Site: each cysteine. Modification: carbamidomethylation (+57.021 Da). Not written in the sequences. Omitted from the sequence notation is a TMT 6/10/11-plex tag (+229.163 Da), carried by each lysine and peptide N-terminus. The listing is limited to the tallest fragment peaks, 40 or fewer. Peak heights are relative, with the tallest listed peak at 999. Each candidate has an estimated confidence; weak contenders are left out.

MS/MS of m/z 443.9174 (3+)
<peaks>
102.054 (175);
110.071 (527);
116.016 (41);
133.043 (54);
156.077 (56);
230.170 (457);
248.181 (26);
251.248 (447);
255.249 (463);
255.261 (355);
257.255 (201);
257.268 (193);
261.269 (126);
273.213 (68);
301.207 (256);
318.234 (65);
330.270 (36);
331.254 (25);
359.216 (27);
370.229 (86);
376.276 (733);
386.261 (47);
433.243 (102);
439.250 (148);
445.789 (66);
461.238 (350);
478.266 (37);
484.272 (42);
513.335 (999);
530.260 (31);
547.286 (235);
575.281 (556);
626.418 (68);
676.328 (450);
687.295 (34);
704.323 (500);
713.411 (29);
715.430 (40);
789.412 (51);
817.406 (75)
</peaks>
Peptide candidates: {"ACNELHK": "99%"}
Modified residues: only the fixed ones
Elemental formula: C51[13C]8H98N14[15N]2O16S
Monoisotopic mass: 1328.7277 Da
Precursor error: +2.0 ppm
Intensity explained: 69%
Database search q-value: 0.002
Species: Cyprinodon variegatus
Precursor neutral mass: 1328.730 Da
Residues the ladder does not order: none
Peaks accounted for:
y2+: 513.34
y1+: 376.28
b3+: 575.28
imm(H): 110.07
b4+: 704.32
intact tag: 230.17
a4+: 676.33
b2+: 461.24
b1+: 301.21
a3+: 547.29
imm(E): 102.05
a2+: 433.24
b5+: 817.41
a1+: 273.21
y3+: 626.42
imm(C(cam)): 133.04
a5+: 789.41
b4-NH3+: 687.30

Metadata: Species of origin: Cyprinodon variegatus. Experimental condition: run type: fraction series; material: liver; sex: male; TMT mix: 5 ethinyl estradiol 100 ng/L pools and 5 solvent control (DMSO) pools; time: 7 days exposure. The proteins underwent trypsin digestion. The mass spectrometer used for acquisition was LTQ Orbitrap Elite.